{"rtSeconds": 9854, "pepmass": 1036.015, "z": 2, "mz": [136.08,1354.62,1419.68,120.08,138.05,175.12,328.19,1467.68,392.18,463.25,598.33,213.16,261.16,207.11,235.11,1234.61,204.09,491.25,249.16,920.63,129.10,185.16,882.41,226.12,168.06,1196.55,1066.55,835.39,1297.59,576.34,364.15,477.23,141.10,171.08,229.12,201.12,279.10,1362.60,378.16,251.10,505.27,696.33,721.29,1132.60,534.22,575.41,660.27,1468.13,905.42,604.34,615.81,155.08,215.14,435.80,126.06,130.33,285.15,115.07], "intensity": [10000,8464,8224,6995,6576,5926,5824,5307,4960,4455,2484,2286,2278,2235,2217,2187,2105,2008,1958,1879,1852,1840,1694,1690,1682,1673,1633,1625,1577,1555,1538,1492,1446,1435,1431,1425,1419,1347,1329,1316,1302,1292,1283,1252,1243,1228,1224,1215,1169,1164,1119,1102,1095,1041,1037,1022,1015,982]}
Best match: LVDYILGTYQAIDEDTNK [confident]
Modified residues: none
Theoretical neutral mass: 2070.0157 Da
Share of listed intensity explained: 43%
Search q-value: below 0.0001
Organism: Homo sapiens
Observed mass: 2070.015 Da
Peak identities: 129.10 y1-H2O; 136.08 imm Y; 185.16 a2; 213.16 b2; 261.16 y2; 328.19 b3; 392.18 DYI internal; 463.25 a4; 477.23 y4; 491.25 b4; 505.27 DYIL internal; 576.34 a5; 604.34 b5; 721.29 y6; 905.42 y8; 1196.55 y10; 1297.59 y11; 1354.62 y12; 1467.68 y13

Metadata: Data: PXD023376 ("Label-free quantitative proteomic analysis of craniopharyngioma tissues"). Sampled organism(s): Homo sapiens. Experimental condition: material: tumor tissue; clinical group: papillary craniopharyngioma. Digestion of the proteins employed trypsin. Which instrument and fragmentation? Q Exactive Plus and HCD.